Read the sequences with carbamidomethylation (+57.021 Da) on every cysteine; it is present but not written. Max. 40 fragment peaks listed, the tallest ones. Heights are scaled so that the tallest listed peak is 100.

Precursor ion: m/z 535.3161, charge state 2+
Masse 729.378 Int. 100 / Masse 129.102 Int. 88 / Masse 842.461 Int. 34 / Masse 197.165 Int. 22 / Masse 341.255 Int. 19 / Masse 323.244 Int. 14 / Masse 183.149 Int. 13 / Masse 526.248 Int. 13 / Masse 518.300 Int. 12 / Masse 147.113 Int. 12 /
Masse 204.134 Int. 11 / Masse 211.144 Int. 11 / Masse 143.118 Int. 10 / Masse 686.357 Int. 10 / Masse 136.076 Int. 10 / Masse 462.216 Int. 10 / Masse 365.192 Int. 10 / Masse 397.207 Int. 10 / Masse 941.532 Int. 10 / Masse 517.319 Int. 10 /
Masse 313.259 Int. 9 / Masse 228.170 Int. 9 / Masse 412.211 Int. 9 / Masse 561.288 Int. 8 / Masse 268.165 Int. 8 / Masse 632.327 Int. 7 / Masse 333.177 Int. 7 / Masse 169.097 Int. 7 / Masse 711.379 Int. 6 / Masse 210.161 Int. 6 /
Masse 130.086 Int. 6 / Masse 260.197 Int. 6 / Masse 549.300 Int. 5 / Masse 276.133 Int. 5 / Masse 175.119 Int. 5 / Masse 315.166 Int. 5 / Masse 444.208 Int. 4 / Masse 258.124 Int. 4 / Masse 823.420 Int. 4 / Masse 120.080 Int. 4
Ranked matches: {"KVIPAVEEGK": 0.99}
Modified residues: none
Theoretical neutral mass: 1068.6179 Da
Error: -0.2 ppm
Explained intensity: 75%
Bonds covered: 9 of 9
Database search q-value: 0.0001
Precursor neutral mass: 1068.618 Da
Residues whose order the peaks leave open: none
Marked peaks: 729.378 is y7, 129.102 is y1-H2O, 842.461 is y8, 341.255 is b3, 323.244 is b3-H2O, 526.248 is internal PAVEE, 147.113 is y1, 204.134 is y2, 211.144 is b2-NH3, 462.216 is y4, 365.192 is y7++, 397.207 is internal PAVE, 941.532 is y9, 313.259 is a3, 228.170 is b2, 561.288 is y5, 268.165 is internal PAV, 632.327 is y6, 333.177 is y3, 169.097 is internal PA, 210.161 is b2-H2O, 130.086 is y1-NH3, 315.166 is y3-H2O, 444.208 is y4-H2O

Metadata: Sample details: organism: Metallosphaera javensis; material: whole cells; treatment: none (host monoculture). The digest was prepared with trypsin. Setup: Orbitrap Exploris 480, HCD.